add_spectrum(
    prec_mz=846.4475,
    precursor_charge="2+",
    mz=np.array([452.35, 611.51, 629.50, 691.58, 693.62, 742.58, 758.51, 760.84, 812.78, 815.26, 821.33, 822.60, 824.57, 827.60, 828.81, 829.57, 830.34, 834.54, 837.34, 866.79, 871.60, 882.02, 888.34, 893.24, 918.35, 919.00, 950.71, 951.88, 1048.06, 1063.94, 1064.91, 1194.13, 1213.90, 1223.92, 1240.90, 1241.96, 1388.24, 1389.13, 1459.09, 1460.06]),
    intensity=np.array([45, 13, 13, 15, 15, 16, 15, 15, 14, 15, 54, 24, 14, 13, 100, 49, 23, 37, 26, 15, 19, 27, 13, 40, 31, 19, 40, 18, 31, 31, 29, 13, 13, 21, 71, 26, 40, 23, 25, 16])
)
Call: GLSLEEIEQQLFASK
Reliability: 90%
Other contenders: none in contention
Mods: none
Mass error: +1.6 ppm
Matched intensity: 39%
Cleavages seen: 6 of 14
Precursor neutral mass: 1690.880 Da
Order taken from the database: G1-E6, Q10-L11, F12-A13, S14-K15
Interpreted peaks:
1240.90,b11
821.33,y7
452.35,y4
950.71,y8
1063.94,y9
1241.96,b11 isotope
1459.09,b13
1223.92,b11-NH3
871.60,b8
951.88,y8 isotope
1460.06,b13 isotope
742.58,b7
693.62,y6
611.51,b6-H2O
629.50,b6

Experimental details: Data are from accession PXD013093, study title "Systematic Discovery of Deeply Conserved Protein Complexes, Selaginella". Derived from Selaginella moellendorffii. The sample: run type: fraction series; material: green tissue; extract: native protein extract, size exclusion chromatography; fraction: SEC fraction 03. Proteolysis: trypsin. The peptides were measured on Orbitrap Fusion Lumos. Fragment m/z values are accurate only to about 0.5.